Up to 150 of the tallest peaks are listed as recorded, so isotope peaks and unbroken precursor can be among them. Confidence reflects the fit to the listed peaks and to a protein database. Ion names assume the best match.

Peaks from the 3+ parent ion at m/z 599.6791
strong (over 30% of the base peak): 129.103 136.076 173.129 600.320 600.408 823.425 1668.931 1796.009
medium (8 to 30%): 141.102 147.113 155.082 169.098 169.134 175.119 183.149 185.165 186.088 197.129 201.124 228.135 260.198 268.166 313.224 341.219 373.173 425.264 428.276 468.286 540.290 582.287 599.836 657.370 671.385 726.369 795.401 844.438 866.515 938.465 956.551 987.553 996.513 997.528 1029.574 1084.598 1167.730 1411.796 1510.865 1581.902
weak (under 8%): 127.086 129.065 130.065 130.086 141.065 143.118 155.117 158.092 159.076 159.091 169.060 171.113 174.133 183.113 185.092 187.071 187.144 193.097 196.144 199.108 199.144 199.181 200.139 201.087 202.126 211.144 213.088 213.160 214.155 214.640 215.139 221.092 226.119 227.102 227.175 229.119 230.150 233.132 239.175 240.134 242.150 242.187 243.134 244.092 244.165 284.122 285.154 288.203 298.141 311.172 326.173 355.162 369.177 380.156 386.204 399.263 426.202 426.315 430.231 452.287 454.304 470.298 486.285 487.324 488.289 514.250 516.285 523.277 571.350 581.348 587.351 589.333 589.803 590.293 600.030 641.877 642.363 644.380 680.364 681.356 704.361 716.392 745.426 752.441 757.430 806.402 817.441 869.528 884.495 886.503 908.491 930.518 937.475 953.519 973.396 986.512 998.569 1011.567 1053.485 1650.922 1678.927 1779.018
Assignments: y1-NH3 158.092, y1 175.119, b2-NH3 199.108, y3(2+) 214.640, y3 428.276, y11(2+) 641.877, y6-NH3 752.441, y10 1167.730, y12 1411.796, y13 1510.865, y14 1581.902, y15-H2O 1650.922, y15 1668.931
Interpretation: KSAVEDVTVVILDRPR
Match probability: 99%
Other candidates: none
PTMs: none; Formula: C78H137N23O25; Calculated monoisotopic mass: 1796.0156 Da; Protein: Fructose-1,6-bisphosphatase (glpX, A0ABY3YZG8); Species: Streptomyces rimosus; Observed mass: 1796.015 Da

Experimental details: The sample originates from Streptomyces rimosus subsp. rimosus. Sample details: material: cells. The enzyme used for digestion was trypsin. Spectra were acquired on Q Exactive HF. Where isotope peaks gave a fragment's charge, it was converted to its singly charged m/z.